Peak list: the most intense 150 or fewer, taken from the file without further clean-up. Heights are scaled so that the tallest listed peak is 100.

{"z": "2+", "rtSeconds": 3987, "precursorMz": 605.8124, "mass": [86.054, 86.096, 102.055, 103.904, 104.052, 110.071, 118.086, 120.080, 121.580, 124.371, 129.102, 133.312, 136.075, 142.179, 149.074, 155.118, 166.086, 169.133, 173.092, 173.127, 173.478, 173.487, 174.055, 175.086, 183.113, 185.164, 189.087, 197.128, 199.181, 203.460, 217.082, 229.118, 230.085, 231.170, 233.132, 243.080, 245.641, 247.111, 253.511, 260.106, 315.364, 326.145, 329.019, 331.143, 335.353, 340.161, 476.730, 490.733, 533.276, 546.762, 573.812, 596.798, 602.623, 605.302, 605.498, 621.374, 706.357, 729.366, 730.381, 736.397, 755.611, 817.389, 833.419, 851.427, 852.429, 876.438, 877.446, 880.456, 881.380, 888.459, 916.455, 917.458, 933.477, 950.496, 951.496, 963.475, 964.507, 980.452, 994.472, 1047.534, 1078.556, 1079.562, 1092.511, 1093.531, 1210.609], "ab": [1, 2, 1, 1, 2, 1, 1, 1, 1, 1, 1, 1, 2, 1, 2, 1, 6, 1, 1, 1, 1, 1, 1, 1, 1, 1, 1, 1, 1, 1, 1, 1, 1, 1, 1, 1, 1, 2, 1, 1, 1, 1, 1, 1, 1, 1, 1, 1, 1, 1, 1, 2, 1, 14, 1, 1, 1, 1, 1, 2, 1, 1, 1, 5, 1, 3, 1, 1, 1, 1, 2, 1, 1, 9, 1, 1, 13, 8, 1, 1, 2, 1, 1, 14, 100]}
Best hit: VM[Oxidation]LDDRAYLV
Est. probability: 99%
Lower-ranked matches: n/a
Precursor error: +3.2 ppm
Bonds covered: 7 of 9
From protein: Nucleoporin NUP188 (NUP188, Q5SRE5)
Neutral mass: 1209.610 Da
Residues whose order the peaks leave open: V1-M2, R6-A7
Fragment ions:
y1: 118.086
y2: 231.170
y5: 621.374
y6: 736.397
y7: 851.427
y8: 964.507
b2: 247.111
b7: 817.389
b8: 980.452
b8^2+: 490.733
b9: 1093.531
y7-18: 833.419
b2-64: 183.113
b8-64: 916.455
precursor-64^2+: 573.812
precursor-18^2+: 596.798
precursor: 1210.609
immonium L/I: 86.096
immonium M: 104.052
immonium Y: 136.075
y7 isotope: 852.429
b8-64 isotope: 917.458
Further peaks fit a co-eluting peptide: MQAERIFSEV [z=2] - b2 260.106, b3 331.143, b6 729.366, b7 876.438, y8 950.496, b8 963.475, y9 1078.556, b9 1092.511

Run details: Sample source (organism): Homo sapiens. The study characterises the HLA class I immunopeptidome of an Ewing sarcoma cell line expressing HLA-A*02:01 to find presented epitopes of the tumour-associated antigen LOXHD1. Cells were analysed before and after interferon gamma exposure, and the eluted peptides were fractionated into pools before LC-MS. The sample: run type: fraction series; strain: SK-N-MC expressing HLA-A*02:01; material: cells; health: Ewing sarcoma; treatment: untreated; extract: HLA class I peptides (bb7.2 immunoprecipitation); fraction: 4. Digestion: none; peptides measured without protease treatment. Recorded on Orbitrap Fusion.